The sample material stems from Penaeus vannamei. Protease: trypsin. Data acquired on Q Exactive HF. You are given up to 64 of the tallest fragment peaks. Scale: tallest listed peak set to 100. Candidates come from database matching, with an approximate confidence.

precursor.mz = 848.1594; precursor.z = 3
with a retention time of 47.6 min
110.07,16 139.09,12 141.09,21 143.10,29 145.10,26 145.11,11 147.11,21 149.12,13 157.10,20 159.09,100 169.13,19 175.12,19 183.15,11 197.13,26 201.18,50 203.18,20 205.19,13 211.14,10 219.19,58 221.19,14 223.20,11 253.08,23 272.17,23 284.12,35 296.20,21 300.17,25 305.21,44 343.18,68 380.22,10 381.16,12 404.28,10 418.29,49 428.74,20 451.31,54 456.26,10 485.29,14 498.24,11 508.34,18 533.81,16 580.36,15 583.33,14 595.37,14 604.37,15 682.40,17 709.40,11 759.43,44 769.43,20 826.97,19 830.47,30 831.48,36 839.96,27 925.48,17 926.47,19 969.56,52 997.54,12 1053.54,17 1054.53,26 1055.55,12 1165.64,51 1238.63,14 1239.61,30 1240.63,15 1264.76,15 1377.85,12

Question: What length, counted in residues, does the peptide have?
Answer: A total of 19 residues.

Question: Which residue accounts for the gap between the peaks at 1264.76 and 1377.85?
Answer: A difference of 113.09 is observed; it matches leucine or isoleucine (L/I), residue mass 113.08.

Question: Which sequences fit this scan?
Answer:
- [iTRAQ8plex]-PQTQPLPVVLPADLSSSGK[iTRAQ8plex] (very high, 99%)

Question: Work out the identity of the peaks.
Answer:
* 284.12 = PAD internal
* 296.20 = PVV internal
* 451.31 = y1+
* 508.34 = y2+
* 595.37 = y3+
* 682.40 = y4+
* 759.43 = b4+
* 769.43 = y5+
* 969.56 = b6+
* 997.54 = y7+
* 1165.64 = y9+
* 1264.76 = b9+
* 1377.85 = b10+

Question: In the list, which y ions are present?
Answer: y1, y2, y3, y4, y5, y7 and y9.

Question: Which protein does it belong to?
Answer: BigPEN (BigPEN, A0A6M4DU43), residues 97 to 115.